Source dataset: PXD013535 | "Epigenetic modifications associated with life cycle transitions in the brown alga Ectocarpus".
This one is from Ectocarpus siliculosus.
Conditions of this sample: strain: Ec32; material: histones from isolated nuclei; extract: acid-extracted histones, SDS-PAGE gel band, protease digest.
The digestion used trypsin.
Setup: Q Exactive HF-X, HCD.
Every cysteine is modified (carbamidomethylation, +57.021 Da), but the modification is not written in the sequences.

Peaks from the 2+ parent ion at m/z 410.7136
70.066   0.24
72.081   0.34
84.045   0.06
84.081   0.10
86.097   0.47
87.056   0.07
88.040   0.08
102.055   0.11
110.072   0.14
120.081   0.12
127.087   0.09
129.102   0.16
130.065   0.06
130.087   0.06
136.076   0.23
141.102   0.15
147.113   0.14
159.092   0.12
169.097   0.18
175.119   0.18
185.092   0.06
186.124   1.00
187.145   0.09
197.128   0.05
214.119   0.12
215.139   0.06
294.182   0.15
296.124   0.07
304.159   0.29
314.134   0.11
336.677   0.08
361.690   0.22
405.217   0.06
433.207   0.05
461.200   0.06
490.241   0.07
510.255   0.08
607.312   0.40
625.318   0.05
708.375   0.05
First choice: NVPSEFK (confidence 95%)
PTMs: none
Elemental formula: C37H57N9O12
Calculated mass: 819.4127 Da
Precursor mass error: -0.0 ppm
Explained intensity: 62%
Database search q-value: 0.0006
Protein: MICOS complex subunit MIC10 (Esi_0003_0218, D7FW43)
Residues: 8-14
Protein's organism: Ectocarpus siliculosus
Observed mass: 819.413 Da
Fragment matches: 70.066 immonium P | 72.081 immonium V | 84.045 immonium E-H2O | 84.081 immonium K-NH3 | 87.056 a1 | 102.055 immonium E | 120.081 immonium F | 129.102 y1-H2O | 130.087 y1-NH3 | 147.113 y1 | 185.092 PS internal | 186.124 a2 | 197.128 VP internal | 214.119 b2 | 294.182 y2 | 296.124 PSE-H2O internal | 304.159 y5 2+ | 314.134 PSE internal | 405.217 y3-H2O | 461.200 PSEF internal | 510.255 y4 | 607.312 y5